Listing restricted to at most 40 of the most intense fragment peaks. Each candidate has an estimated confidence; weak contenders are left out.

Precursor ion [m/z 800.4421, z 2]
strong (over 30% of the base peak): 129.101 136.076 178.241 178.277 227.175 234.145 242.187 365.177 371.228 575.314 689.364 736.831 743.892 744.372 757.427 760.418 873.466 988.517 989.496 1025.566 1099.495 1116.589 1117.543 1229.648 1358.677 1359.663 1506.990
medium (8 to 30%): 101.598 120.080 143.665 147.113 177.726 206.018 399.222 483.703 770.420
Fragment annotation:
129.101: y1-18
147.113: y1
234.145: y2
242.187: b2
371.228: b3
575.314: y5
689.364: y6
743.892: y13^2
988.517: y9
1025.566: b9
1116.589: y10
1229.648: y11
1358.677: y12
Likeliest peptide: LKELQDIANPIMSK
ID confidence: 99%
PTMs: none
Elemental formula: C70H122N18O22S
Monoisotopic mass: 1598.8702 Da
Precursor mass error: -0.3 ppm
Matched intensity: 48%
Bond coverage: 9 of 13
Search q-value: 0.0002
Neutral mass: 1598.870 Da
Order not fixed by the main ion series: D6-A8, P10-M12

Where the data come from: Conditions of this sample: organism: Saccharomyces cerevisiae. The protein sample was treated with trypsin for digestion. MS2 fragmentation method: HCD.